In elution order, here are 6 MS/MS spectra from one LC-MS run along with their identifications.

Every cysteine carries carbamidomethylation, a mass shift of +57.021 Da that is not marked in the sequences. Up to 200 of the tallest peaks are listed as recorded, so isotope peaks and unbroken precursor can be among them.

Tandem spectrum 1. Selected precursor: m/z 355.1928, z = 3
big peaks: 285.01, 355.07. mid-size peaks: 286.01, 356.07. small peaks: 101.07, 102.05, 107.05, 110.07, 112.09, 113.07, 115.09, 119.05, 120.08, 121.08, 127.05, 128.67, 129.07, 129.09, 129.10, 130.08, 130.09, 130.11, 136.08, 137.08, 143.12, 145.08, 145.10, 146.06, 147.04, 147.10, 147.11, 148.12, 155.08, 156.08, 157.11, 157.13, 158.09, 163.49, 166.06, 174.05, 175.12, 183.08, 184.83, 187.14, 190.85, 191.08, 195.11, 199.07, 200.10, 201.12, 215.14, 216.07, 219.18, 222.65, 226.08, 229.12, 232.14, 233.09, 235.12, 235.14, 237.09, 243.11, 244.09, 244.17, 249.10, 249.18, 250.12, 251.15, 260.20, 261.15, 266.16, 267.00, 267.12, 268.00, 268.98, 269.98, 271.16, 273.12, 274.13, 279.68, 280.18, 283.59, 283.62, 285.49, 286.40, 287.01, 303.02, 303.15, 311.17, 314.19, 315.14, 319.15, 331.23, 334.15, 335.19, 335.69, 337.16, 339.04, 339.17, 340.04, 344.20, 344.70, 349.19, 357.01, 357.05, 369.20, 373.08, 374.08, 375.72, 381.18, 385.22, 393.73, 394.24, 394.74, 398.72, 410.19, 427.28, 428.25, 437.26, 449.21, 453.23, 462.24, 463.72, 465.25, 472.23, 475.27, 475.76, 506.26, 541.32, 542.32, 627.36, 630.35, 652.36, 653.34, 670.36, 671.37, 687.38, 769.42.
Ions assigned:
ion	m/z
y1	175.12
y3(2+)	222.65
y4(2+)	279.68
y5	687.38
y5(2+)	344.20
y6(2+)	393.73
y7(2+)	475.27
y1-H2O	157.11
y1-NH3	158.09
y2-NH3	314.19
y3-NH3	427.28
y4-NH3	541.32
y4-NH3(2+)	271.16
y5-NH3	670.36
y5-H2O(2+)	335.19
y6-NH3	769.42
y6-NH3(2+)	385.22
a2	250.12
precursor-H2O(3+)	349.19
Imm-E	102.05
Imm-R-NH3	112.09
Imm-Y	136.08
Imm-Y M+1	137.08
y4(2+) M+1	280.18
y5-H2O(2+) M+1	335.69
y5(2+) M+1	344.70
y6(2+) M+1	394.24
y6(2+) M+2	394.74
y7(2+) M+1	475.76
Candidates:
1. NYVENIRR 90%
Formula: C45H74N16O14; Monoisotopic mass: 1062.5570 Da; Precursor error: -0.4 ppm; Explained intensity: 8%; From protein: Membrane-bound lytic murein transglycosylase F (mltF, Q9KTN5); Neutral mass: 1062.557 Da

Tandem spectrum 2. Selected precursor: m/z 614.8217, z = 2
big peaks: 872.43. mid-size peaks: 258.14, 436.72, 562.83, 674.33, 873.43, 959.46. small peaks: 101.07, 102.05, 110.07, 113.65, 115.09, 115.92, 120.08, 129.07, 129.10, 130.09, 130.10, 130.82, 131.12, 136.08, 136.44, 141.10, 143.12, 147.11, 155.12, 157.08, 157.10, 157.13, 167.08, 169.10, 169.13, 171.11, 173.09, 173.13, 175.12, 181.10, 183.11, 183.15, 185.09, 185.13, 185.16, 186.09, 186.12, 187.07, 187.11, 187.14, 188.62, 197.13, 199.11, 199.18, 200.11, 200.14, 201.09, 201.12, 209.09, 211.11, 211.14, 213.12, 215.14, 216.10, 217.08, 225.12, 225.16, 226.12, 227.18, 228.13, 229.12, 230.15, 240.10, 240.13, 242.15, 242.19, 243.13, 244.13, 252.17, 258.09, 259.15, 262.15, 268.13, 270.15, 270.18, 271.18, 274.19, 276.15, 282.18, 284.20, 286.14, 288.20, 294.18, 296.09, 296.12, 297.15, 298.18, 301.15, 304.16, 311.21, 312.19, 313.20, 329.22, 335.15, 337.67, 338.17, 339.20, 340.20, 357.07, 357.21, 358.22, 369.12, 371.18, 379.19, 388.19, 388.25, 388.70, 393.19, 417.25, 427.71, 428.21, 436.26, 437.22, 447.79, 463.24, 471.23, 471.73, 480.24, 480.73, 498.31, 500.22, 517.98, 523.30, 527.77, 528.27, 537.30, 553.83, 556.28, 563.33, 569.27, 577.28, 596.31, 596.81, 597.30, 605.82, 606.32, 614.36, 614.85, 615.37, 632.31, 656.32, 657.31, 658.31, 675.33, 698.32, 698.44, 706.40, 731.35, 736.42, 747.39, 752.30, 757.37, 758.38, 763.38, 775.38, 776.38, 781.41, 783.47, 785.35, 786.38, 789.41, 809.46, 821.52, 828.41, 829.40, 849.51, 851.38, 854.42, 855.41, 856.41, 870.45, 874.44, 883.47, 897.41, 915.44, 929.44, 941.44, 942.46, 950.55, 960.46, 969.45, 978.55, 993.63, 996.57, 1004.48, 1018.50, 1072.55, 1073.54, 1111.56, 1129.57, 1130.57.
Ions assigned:
ion	m/z
y1	175.12
y2	304.16
y3	417.25
y4	577.28
y5	674.33
y5(2+)	337.67
y6	775.38
y6(2+)	388.19
y7	872.43
y7(2+)	436.72
y8	959.46
y8(2+)	480.24
y9	1072.55
y10	1129.57
b2	157.10
b3	270.18
b4	357.21
y5-H2O	656.32
y5-NH3	657.31
y6-H2O	757.37
y6-H2O(2+)	379.19
y7-H2O	854.42
y7-NH3	855.41
y7-H2O(2+)	427.71
y7-NH3(2+)	428.21
y8-H2O(2+)	471.23
y9-H2O(2+)	527.77
y10-H2O	1111.56
y10-H2O(2+)	556.28
b3-H2O	252.17
b4-H2O	339.20
b5-H2O	436.26
b6-H2O	537.30
a2	129.10
a3	242.19
a4	329.22
precursor-H2O(2+)	605.82
internal-GL-CO	143.12
internal-SP-H2O	167.08
internal-GL	171.11
internal-LS-CO	173.13
internal-PT-H2O	181.10
internal-LS-H2O	183.11
internal-SP	185.09
internal-PT	199.11
internal-LS	201.12
internal-LE-CO	215.14
internal-LE-H2O	225.12
internal-GLS-H2O	240.13
internal-LE	243.13
internal-PC	258.09
internal-GLS	258.14
internal-SPT-H2O	268.13
internal-SPT	286.14
internal-LSP	298.18
internal-PCL	371.18
internal-PCLE	500.22
internal-PTPCLE	698.32
Imm-E	102.05
a2 M+1	130.10
internal-PT M+1	200.11
internal-GLS M+1	259.15
b3 M+1	271.18
y5(2+) M+1	338.17
b4 M+1	358.22
y6(2+) M+1	388.70
y7(2+) M+1	437.22
y8-H2O(2+) M+1	471.73
y8(2+) M+1	480.73
y9-H2O(2+) M+1	528.27
precursor-H2O(2+) M+1	606.32
y5-NH3 M+1	658.31
y5 M+1	675.33
y6 M+1	776.38
y7-NH3 M+1	856.41
y7 M+1	873.43
y7 M+2	874.44
y8 M+1	960.46
y10 M+1	1130.57
Candidates:
1. VGLSPTPCLER 99%
Formula: C52H89N15O17S; Monoisotopic mass: 1227.6282 Da; Precursor error: +0.6 ppm; Explained intensity: 75%; From protein: Leucine-responsive regulatory protein (VC_1904, Q9KQU4); Neutral mass: 1227.629 Da

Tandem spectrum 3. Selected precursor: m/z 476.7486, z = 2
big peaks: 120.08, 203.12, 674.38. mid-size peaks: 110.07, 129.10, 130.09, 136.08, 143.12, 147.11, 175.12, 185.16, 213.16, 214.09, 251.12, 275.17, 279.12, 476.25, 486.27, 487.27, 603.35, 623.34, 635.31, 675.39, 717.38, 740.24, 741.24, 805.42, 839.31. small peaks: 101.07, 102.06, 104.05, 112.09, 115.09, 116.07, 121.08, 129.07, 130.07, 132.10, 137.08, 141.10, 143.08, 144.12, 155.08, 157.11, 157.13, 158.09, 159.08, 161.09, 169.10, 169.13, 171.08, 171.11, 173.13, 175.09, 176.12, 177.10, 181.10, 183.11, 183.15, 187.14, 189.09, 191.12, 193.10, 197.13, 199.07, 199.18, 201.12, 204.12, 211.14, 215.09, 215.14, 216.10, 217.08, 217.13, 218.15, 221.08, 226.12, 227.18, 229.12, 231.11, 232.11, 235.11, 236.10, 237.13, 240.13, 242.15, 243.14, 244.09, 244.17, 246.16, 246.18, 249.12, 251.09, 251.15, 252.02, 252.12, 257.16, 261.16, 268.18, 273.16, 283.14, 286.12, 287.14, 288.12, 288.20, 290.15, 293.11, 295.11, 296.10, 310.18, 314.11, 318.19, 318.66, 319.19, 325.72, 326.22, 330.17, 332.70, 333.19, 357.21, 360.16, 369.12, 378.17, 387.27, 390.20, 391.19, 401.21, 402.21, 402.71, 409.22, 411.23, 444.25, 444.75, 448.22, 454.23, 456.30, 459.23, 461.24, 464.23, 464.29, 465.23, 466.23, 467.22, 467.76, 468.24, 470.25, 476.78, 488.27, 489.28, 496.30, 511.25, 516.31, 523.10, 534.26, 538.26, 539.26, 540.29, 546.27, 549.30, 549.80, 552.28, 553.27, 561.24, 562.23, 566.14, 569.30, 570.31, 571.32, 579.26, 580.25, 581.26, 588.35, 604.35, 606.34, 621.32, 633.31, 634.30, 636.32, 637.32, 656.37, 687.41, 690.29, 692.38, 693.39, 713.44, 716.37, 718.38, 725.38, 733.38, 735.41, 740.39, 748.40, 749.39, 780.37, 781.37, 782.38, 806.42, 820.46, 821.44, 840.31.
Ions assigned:
ion	m/z
y1	175.12
y3	387.27
y4	516.31
y5	603.35
y6	674.38
y7	805.42
b2	279.12
y1-H2O	157.11
y1-NH3	158.09
y2-NH3	257.16
y6-H2O	656.37
a2	251.12
precursor-NH3(2+)	468.24
internal-ASE	288.12
internal-SEI	330.17
internal-ASEI	401.21
Imm-E	102.06
Imm-M	104.05
Imm-R-NH3	112.09
Imm-F	120.08
Imm-F M+1	121.08
y1 M+1	176.12
a2 M+1	252.12
internal-ASEI M+1	402.21
y5 M+1	604.35
y6 M+1	675.39
y7 M+1	806.42
Candidates:
1. FMASEIVR 99%
Formula: C42H69N11O12S; Monoisotopic mass: 951.4848 Da; Precursor error: -2.2 ppm; Explained intensity: 28%; From protein: GTPase Era (era, Q9KPB3); Neutral mass: 951.483 Da

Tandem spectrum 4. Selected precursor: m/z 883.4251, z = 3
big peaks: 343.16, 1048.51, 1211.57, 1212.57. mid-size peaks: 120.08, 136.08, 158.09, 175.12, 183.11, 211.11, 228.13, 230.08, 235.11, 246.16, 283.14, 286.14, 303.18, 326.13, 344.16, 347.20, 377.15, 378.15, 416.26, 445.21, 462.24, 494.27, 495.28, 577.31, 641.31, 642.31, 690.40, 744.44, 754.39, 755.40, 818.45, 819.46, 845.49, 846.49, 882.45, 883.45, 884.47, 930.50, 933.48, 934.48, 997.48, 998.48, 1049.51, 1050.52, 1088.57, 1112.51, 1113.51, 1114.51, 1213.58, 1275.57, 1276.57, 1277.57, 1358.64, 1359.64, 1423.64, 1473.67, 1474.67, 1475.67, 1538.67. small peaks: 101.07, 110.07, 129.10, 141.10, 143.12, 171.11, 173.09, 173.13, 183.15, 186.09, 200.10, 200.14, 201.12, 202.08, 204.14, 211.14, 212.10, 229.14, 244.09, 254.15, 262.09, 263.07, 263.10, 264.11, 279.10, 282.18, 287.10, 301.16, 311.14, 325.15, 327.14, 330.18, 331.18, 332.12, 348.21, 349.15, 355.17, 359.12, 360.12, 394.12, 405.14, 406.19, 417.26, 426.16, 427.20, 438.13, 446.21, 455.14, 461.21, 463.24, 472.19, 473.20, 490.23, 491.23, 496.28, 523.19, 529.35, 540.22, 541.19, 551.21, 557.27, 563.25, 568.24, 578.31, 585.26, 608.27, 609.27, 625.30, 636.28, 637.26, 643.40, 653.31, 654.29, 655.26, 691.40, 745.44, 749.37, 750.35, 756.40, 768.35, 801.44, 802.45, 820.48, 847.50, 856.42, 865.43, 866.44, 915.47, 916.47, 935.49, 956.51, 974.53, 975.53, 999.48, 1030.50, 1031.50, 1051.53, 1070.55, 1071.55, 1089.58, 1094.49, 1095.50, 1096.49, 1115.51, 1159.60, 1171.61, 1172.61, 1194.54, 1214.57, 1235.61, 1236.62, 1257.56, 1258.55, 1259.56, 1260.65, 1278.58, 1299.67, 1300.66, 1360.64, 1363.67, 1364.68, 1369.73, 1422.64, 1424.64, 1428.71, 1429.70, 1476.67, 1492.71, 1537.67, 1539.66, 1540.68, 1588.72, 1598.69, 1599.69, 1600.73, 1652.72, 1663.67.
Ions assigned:
ion	m/z
y1	175.12
y2	303.18
y3	416.26
y4	529.35
y6	744.44
y7	845.49
y8	974.53
y9	1088.57
y10	1235.61
y12	1363.67
y13	1492.71
b2	186.09
b6	585.26
b9	856.42
y8-H2O	956.51
y9-H2O	1070.55
y9-NH3	1071.55
y10-CH4SO	1171.61
y12-CH4SO	1299.67
y13-CH4SO	1428.71
b6-NH3	568.24
b7-H2O	654.29
b8-NH3	768.35
a2	158.09
a6	557.27
Imm-Q	101.07
y3 M+1	417.26
y6 M+1	745.44
y7 M+1	846.49
y8 M+1	975.53
y9 M+1	1089.58
y10-CH4SO M+1	1172.61
y10 M+1	1236.62
y12-CH4SO M+1	1300.66
y12 M+1	1364.68
Candidates:
1. NANDGISIAQTAEGAM(+15.99)NETTNILQR 90%
Formula: C106H178N34O43S; Monoisotopic mass: 2647.2508 Da; Precursor error: +1.0 ppm; Explained intensity: 13%; Neutral mass: 2647.253 Da
Probable second peptide in the scan: INDFYDDQLM(+15.99)FTAR [z=2] - b2 228.13, y2 246.16, b3 343.16, y3 347.20, b4 490.23, y4 494.27, y5 641.31, y6 754.39, y7 882.45, y8 997.48, y9 1112.51, y10 1275.57, y11 1422.64, y12 1537.67

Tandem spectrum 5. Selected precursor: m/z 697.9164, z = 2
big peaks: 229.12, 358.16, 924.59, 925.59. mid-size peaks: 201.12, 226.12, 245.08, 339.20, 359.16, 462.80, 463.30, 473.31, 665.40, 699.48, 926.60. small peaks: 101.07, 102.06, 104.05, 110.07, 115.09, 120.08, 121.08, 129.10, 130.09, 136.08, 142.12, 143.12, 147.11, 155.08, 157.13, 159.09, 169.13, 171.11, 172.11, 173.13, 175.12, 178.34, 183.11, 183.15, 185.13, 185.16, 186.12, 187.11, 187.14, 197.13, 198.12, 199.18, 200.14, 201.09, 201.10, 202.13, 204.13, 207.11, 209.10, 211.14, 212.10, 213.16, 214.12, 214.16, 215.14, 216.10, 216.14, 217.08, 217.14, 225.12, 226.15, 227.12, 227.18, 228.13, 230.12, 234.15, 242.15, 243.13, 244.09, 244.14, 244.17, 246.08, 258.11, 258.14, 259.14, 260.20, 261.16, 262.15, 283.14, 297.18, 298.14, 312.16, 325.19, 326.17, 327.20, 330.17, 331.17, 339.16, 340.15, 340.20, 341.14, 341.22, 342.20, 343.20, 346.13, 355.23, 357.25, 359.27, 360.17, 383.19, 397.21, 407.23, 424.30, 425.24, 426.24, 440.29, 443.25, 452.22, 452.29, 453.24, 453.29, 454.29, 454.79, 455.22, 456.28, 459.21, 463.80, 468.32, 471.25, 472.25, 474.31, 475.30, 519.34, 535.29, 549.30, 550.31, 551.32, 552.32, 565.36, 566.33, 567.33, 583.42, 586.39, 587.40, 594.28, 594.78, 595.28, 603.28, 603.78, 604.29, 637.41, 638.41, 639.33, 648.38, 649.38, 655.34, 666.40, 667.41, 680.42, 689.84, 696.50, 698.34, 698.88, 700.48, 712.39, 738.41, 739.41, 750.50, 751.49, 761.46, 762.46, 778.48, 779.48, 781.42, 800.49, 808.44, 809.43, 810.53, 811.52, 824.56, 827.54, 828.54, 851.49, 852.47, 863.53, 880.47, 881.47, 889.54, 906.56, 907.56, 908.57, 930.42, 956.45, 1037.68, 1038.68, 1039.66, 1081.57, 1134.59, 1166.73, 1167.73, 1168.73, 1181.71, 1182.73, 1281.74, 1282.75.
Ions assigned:
ion	m/z
y1	147.11
y2	260.20
y3	359.27
y4	473.31
y5	586.39
y7	827.54
y8	924.59
y8(2+)	462.80
y9	1037.68
y9(2+)	519.34
y10	1166.73
y11	1281.74
b2	229.12
b3	358.16
b4	471.25
y1-H2O	129.10
y1-NH3	130.09
y4-NH3	456.28
y8-NH3	907.56
y8-NH3(2+)	454.29
b3-H2O	340.15
b4-H2O	453.24
a2	201.12
a3	330.17
a4	443.25
internal-LP-CO	183.15
internal-VL-CO	185.16
internal-NV-CO	186.12
internal-PQ-CO	198.12
internal-LI-CO	199.18
internal-IN-CO	200.14
internal-LP	211.14
internal-VL	213.16
internal-NV	214.12
internal-QL-CO	214.16
internal-EL-CO	215.14
internal-DE-CO	217.08
internal-EL-H2O	225.12
internal-PQ	226.12
internal-LI	227.18
internal-IN	228.13
internal-QL	242.15
internal-EL	243.13
internal-DE	245.08
internal-INV	327.20
internal-LPQ	339.20
internal-LIN	341.22
internal-QLI	355.23
internal-LINV	440.29
internal-LPQL	452.29
internal-DELP	455.22
internal-PQLIN	566.33
internal-PQLINV	665.40
Imm-Q	101.07
Imm-E	102.06
a2 M+1	202.13
internal-EL-CO M+1	216.14
internal-PQ M+1	227.12
b2 M+1	230.12
internal-EL M+1	244.14
internal-DE M+1	246.08
a3 M+1	331.17
internal-LPQ M+1	340.20
b3 M+1	359.16
b3 M+2	360.17
internal-LPQL M+1	453.29
y8(2+) M+1	463.30
y8(2+) M+2	463.80
b4 M+1	472.25
y4 M+1	474.31
internal-PQLIN M+1	567.33
y5 M+1	587.40
internal-PQLINV M+1	666.40
internal-PQLINV M+2	667.41
y7 M+1	828.54
y8-NH3 M+1	908.57
y8 M+1	925.59
y8 M+2	926.60
y9 M+1	1038.68
y10 M+1	1167.73
y10 M+2	1168.73
y11 M+1	1282.75
Candidates:
1. LDELPQLINVLK 95%
2. IDELPQLINVLK 5%
The sequence fits with Ile and with Leu.
Formula: C64H111N15O19; Monoisotopic mass: 1393.8181 Da; Precursor error: +0.1 ppm; Explained intensity: 75%; From protein: Galactosyl-transferase, putative (VC_0263, Q9KV93); Neutral mass: 1393.818 Da

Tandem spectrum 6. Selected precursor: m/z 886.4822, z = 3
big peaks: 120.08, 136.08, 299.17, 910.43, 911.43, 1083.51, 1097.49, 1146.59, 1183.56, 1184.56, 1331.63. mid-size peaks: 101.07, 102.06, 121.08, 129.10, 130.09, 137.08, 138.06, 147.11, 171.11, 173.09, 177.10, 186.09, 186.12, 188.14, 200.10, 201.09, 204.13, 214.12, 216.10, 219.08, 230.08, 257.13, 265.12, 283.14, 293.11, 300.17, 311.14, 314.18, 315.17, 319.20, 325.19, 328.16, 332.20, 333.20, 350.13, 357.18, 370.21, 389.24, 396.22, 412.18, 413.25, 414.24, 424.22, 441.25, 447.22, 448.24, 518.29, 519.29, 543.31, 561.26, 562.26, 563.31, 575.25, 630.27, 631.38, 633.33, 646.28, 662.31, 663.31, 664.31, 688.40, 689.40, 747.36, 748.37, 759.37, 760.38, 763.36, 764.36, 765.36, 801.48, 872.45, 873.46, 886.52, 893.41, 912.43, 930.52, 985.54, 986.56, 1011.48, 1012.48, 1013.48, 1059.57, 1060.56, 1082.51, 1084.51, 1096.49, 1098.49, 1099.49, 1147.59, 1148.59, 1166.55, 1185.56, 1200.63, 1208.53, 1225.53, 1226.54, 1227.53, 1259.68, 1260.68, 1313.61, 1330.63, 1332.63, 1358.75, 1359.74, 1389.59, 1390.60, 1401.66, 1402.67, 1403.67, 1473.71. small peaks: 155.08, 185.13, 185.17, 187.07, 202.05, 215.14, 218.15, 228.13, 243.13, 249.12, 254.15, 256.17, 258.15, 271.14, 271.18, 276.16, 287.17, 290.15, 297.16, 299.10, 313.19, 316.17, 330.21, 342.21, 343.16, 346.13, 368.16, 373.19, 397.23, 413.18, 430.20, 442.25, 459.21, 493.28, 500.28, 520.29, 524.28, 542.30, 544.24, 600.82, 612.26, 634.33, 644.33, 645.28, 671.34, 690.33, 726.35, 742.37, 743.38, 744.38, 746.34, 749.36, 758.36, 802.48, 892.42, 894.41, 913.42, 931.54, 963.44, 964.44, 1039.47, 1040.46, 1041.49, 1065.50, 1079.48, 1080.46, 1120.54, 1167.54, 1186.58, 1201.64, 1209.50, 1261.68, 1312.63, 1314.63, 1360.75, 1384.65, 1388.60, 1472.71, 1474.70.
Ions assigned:
ion	m/z
y1	147.11
y2	276.16
y3	389.24
y4	518.29
y5	631.38
y6	688.40
y7	801.48
y8	930.52
y9	1059.57
y10	1146.59
y11	1259.68
y12	1358.75
b2	219.08
b5	575.25
b7	759.37
b8	872.45
b9	985.54
b12	1200.63
y1-H2O	129.10
y1-NH3	130.09
y2-H2O	258.15
y4-H2O	500.28
b2-CH4SO	155.08
b4-CH4SO	396.22
Imm-Q	101.07
Imm-E	102.06
b4-CH4SO M+1	397.23
y6 M+1	689.40
y7 M+1	802.48
b8 M+1	873.46
y9 M+1	1060.56
y10 M+1	1147.59
y10 M+2	1148.59
b12 M+1	1201.64
y11 M+1	1260.68
y11 M+2	1261.68
y12 M+1	1359.74
y12 M+2	1360.75
Candidates:
1. AM(+15.99)LQDIAILTGGVVISEEIGLELEK 99%
Formula: C117H201N27O40S; Monoisotopic mass: 2656.4245 Da; Precursor error: +0.1 ppm; Explained intensity: 20%; From protein: Chaperonin GroEL 1 (groEL1, Q9KNR7); Neutral mass: 2656.425 Da
Probable second peptide in the scan: LGQAAFTATYNNAETAK [z=2] - b2 171.11, y2 218.15, b3 299.17, y3 319.20, b4 370.21, b5 441.25, y6 633.33, y7 747.36, y8 910.43, y9 1011.48, y10 1082.51, y11 1183.56, y12 1330.63, y13 1401.66, y14 1472.71

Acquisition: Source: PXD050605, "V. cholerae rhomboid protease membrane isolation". The sample was sourced from Vibrio cholerae O1 biovar El Tor str. N16961. Cells lysed by French Press, membranes pelleted by ultracentrifugation, SDS-PAGE gel cut into 10 bands, in-gel trypsin digestion, nanoLC-MS/MS on Orbitrap Fusion Lumos, data-dependent acquisition. The sample: strain: N16961; material: membrane fraction; fraction: gel band 10. Proteolysis was carried out with trypsin. Spectrometer: Orbitrap Fusion Lumos.